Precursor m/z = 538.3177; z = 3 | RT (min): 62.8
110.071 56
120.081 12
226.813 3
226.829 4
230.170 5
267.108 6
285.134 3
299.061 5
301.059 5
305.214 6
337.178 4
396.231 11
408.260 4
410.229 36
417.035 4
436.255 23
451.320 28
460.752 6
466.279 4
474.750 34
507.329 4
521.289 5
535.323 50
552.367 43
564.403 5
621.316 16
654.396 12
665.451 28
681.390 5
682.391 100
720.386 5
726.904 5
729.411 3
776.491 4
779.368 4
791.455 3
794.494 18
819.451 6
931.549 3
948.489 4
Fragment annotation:
m/z 682.39: b3
m/z 110.07: H immonium
m/z 535.32: b2
m/z 552.37: y2
m/z 410.23: b4^2+
m/z 474.75: b5^2+
m/z 665.45: y3
m/z 451.32: y1
m/z 436.26: b1
m/z 794.49: y4
m/z 654.40: a3
m/z 120.08: F immonium
m/z 305.21: cleaved tag
m/z 267.11: internal HE
m/z 819.45: b4
m/z 466.28: y5^2+
m/z 948.49: b5
m/z 408.26: a1
m/z 507.33: a2
m/z 791.46: a4
m/z 285.13: internal FH
m/z 931.55: y5
Interpretation: [+304.2071]-MVFHEITK[+304.2071] - firm, 99%
PTMs: a TMTpro tag on the N-terminus and a TMTpro tag on K8 | Intensity explained: 83% | Backbone bonds with an ion: 7 of 7 | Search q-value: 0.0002 | Protein's organism: Bdellovibrio bacteriovorus | Order not shown by the fragments: none

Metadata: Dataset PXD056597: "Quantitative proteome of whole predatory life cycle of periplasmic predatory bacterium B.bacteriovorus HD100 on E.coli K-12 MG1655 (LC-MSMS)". Sample species: Bdellovibrio bacteriovorus HD100. Conditions of this sample: strain: HD100 and K-12 MG1655; material: cell pellet; genotype: wild type; medium: Ca/HEPES buffer. Digestion enzyme: trypsin. Acquisition instrument: Orbitrap Fusion Lumos.